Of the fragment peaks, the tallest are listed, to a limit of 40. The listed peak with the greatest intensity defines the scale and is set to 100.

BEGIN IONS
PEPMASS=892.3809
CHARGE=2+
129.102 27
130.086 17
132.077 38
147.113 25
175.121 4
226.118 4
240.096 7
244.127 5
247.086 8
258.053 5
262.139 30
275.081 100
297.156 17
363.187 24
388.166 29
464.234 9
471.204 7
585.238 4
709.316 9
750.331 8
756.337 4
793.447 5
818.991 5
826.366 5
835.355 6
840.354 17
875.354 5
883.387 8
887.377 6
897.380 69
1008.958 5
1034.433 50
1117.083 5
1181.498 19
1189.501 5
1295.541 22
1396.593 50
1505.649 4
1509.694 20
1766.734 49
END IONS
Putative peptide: NC[Carbamidomethyl]LTNFHGMNMTTDK, probability 99%
Mods: carbamidomethylation on C2; Theoretical neutral mass: 1782.7488 Da; Precursor error: -0.8 ppm; Matched intensity: 79%; Cleavages seen: 14 of 14; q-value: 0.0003; Protein: Small ribosomal subunit protein eS1 (v1g242621, A7S3J7); Location: 94-108; Protein's organism: Nematostella vectensis; Order not fixed by the main ion series: none
Interpreted peaks:
129.102 y1-H2O
130.086 y1-NH3
147.113 y1
244.127 y2-H2O
247.086 a2
258.053 b2-NH3
262.139 y2
275.081 b2
363.187 y3
388.166 b3
464.234 y4
471.204 b4-H2O
585.238 b5-H2O
709.316 y6
750.331 b6
826.366 y14-H2O^2
835.355 y14^2
840.354 y7
883.387 p-H2O^2
887.377 b7
897.380 y8
1034.433 y9
1181.498 y10
1189.501 b10
1295.541 y11
1396.593 y12
1509.694 y13

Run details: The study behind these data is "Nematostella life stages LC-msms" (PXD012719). Species: Nematostella vectensis. Cleaved with trypsin. MS instrument: Q Exactive. Fragment peaks have been charge-reduced to 1+ wherever their charge could be determined.